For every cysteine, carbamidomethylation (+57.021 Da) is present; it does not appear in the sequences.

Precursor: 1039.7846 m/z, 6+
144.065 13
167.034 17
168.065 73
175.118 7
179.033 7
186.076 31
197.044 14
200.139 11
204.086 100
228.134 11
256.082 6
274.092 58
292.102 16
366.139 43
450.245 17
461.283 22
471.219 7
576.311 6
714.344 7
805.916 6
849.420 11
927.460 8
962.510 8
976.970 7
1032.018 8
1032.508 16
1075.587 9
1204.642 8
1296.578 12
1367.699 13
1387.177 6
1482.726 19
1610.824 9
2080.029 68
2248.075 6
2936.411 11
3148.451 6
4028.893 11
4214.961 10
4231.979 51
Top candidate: not identified
Precursor neutral mass: 6232.664 Da

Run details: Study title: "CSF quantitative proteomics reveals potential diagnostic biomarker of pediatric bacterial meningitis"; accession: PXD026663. Derived from Homo sapiens. Digestion enzyme: trypsin. Acquisition instrument: Q Exactive. The peak lists were processed by MaxQuant, which moves fragments of known charge to their 1+ m/z.